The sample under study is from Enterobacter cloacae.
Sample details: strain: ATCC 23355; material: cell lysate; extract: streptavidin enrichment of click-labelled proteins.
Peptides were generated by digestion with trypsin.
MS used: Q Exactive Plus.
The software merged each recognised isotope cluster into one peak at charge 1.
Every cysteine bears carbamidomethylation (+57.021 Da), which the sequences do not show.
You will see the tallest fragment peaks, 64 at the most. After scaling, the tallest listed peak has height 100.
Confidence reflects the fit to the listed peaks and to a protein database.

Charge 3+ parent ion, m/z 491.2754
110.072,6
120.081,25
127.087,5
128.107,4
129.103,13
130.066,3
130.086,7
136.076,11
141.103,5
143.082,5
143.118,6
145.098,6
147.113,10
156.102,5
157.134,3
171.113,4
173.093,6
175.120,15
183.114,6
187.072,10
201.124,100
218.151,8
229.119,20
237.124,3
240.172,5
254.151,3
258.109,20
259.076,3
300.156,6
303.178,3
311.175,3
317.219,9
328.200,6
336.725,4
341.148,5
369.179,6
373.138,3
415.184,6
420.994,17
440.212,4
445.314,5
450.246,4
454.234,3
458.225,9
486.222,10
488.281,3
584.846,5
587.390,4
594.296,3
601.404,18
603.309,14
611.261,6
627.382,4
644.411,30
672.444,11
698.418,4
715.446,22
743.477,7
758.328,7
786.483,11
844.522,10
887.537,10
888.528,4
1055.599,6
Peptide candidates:
  DIADAVTAAGVK(carb)VAK, probability 70%
  none of these, probability 30%
Peaks accounted for:
110.072,6 [none]
120.081,25 [none]
127.087,5 [none]
128.107,4 [none]
129.103,13 [y1-H2O+]
130.066,3 [none]
130.086,7 [y1-NH3+]
136.076,11 [none]
141.103,5 [none]
143.082,5 [internal-AA]
143.118,6 [internal-AV-CO]
145.098,6 [internal-TA-CO]
147.113,10 [y1+]
156.102,5 [none]
157.134,3 [none]
171.113,4 [internal-AV]
173.093,6 [internal-TA]
175.120,15 [none]
183.114,6 [none]
187.072,10 [internal-AD]
201.124,100 [a2+]
218.151,8 [y2+]
229.119,20 [b2+]
237.124,3 [none]
240.172,5 [none]
254.151,3 [none]
258.109,20 [internal-ADA]
259.076,3 [none]
300.156,6 [b3+]
303.178,3 [none]
311.175,3 [none]
317.219,9 [y3+]
328.200,6 [internal-GVK(carb)]
336.725,4 [none]
341.148,5 [none]
369.179,6 [none]
373.138,3 [none]
415.184,6 [b4+]
420.994,17 [none]
440.212,4 [none]
445.314,5 [none]
450.246,4 [none]
454.234,3 [none]
458.225,9 [a5+]
486.222,10 [b5+]
488.281,3 [none]
584.846,5 [none]
587.390,4 [y5+]
594.296,3 [none]
601.404,18 [none]
603.309,14 [none]
611.261,6 [none]
627.382,4 [y6-NH3+]
644.411,30 [y6+]
672.444,11 [none]
698.418,4 [y7-NH3+]
715.446,22 [y7+]
743.477,7 [none]
758.328,7 [none]
786.483,11 [y8+]
844.522,10 [none]
887.537,10 [y9+]
888.528,4 [none]
1055.599,6 [none]